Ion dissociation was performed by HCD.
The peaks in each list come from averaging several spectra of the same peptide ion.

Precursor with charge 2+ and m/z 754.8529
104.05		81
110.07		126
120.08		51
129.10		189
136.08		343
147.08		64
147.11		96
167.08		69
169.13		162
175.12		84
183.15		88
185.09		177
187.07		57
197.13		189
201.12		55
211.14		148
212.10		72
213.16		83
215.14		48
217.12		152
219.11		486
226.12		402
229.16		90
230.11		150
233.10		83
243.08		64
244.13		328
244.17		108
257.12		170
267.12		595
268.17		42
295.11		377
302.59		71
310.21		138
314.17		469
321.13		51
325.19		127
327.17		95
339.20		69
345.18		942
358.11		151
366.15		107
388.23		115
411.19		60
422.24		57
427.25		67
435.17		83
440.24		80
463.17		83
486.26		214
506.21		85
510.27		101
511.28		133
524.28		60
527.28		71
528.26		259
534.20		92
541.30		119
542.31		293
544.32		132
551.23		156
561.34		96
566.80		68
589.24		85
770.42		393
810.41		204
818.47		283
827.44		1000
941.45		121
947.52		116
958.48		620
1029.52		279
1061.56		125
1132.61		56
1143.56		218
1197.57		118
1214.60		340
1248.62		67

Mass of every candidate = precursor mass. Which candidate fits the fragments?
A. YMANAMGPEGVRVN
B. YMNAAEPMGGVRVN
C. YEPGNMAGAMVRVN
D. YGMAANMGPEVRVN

Option A, YMANAMGPEGVRVN. In terms of matched b and y ions, the counts are 11 for A, 7 for B, 1 for C and 2 for D.

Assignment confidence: 99%
Assigned peaks: 827.44 y8, 958.48 y9, 267.12 a2, 770.42 y7, 295.11 b2, 136.08 imm. Y, 1214.60 y12, 1029.52 y10, 1143.56 y11, 810.41 y8-NH3, 257.12 internal ANA, 551.23 b5, 544.32 y5, 941.45 y9-NH3, 1197.57 y12-NH3, 388.23 y3, 366.15 b3, 534.20 b5-NH3, 463.17 b4-NH3, 104.05 imm. M